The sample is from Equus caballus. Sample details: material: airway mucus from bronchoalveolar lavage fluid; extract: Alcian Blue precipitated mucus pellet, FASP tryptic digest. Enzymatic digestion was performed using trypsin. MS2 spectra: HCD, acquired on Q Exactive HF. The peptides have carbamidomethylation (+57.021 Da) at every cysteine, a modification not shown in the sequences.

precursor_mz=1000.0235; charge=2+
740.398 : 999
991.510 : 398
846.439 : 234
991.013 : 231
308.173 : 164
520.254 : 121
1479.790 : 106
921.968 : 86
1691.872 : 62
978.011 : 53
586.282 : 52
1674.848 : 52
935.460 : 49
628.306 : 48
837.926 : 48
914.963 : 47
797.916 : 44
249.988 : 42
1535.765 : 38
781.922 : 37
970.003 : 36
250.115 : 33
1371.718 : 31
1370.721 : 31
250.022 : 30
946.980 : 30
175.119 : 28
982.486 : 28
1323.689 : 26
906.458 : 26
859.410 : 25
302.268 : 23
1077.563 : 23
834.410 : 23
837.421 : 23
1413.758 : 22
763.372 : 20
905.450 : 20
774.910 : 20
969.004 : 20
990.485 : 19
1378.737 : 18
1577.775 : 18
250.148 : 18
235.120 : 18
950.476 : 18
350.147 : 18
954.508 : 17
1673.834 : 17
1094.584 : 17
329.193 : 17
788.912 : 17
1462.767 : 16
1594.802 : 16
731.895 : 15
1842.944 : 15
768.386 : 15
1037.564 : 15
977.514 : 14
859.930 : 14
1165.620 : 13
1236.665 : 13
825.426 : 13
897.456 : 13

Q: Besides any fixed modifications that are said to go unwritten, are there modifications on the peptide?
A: Yes, list deamidation on N5.

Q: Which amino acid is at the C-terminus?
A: Arginine (R).

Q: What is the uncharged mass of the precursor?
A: 1998.032 Da = 2 × (m/z − 1.00728).

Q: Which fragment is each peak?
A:
m/z 175.12: y1+
m/z 329.19: y3+
m/z 586.28: y5+
m/z 1037.56: y9+
m/z 1094.58: y10+
m/z 1165.62: y11+
m/z 1236.67: y12+
m/z 1378.74: y14+
m/z 1479.79: y15+
m/z 740.40: y15++
m/z 1594.80: y16+
m/z 797.92: y16++
m/z 1691.87: y17+
m/z 846.44: y17++
m/z 914.96: y18++
m/z 950.48: y19++
m/z 308.17: b3+
m/z 520.25: b5+
m/z 763.37: b8+
m/z 834.41: b9+
m/z 905.45: b10+
m/z 1413.76: b15+
m/z 1077.56: y10-NH3+
m/z 1462.77: y15-NH3+
m/z 731.90: y15-NH3++
m/z 1577.78: y16-NH3+
m/z 788.91: y16-H2O++
m/z 1673.83: y17-H2O+
m/z 1674.85: y17-NH3+
m/z 837.42: y17-H2O++
m/z 837.93: y17-NH3++
m/z 906.46: y18-NH3++
m/z 991.01: p-H2O++
m/z 991.51: p-NH3++
m/z 235.12: int HP
m/z 350.15: int HPN(+0.98)

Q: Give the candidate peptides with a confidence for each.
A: VAHPN(+0.98)TAAAAGPVVRPCPGR
Estimated confidence: very high

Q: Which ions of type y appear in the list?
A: y1, y3, y5, y9, y10, y11, y12, y14, y15, y16, y17, y18 and y19.

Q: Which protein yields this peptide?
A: Alpha-2-HS-glycoprotein (AHSG, A0A5F5Q0V8), residues 338 to 357.